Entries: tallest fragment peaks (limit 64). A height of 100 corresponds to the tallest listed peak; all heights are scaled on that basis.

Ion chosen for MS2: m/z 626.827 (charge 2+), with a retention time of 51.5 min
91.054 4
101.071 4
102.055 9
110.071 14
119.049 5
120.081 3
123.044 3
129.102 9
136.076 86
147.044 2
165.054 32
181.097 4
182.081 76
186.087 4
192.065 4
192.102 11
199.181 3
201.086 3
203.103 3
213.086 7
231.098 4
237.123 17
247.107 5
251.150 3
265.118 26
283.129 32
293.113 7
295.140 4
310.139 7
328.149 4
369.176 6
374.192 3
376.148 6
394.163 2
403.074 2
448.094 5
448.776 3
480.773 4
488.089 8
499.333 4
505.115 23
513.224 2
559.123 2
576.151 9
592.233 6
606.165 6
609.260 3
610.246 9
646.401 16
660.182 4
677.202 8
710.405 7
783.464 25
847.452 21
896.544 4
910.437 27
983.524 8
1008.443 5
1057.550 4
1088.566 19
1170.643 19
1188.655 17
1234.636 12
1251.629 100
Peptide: EYLHFM(+15.99)RKI
Probability correct: 0.85
Runners-up: anything else, probability 0.15
Modified residues: oxidation on M6; Elemental formula: C58H89N15O14S; Theoretical neutral mass: 1251.6434 Da; Intensity explained: 29%; Bonds covered: 3 of 8; Measured neutral mass: 1251.639 Da; Order taken from the database: E1-Y2, F5-I9
Labelled peaks: 102.055 [a1]; 110.071 [imm. H]; 120.081 [imm. F]; 136.076 [imm. Y]; 265.118 [a2]; 293.113 [b2]; 448.776 [y7-CH4SO 2+]; 480.773 [y7 2+]; 499.333 [y4-CH4SO]; 646.401 [y5-CH4SO]; 710.405 [y5]; 783.464 [y6-CH4SO]; 847.452 [y6]; 896.544 [y7-CH4SO]

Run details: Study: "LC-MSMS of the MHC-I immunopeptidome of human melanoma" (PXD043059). Source species: Homo sapiens. Recorded for this sample: extract: MHC class I immunoprecipitated peptides. The peptides were measured without protease digestion. The instrument used was orbitrap.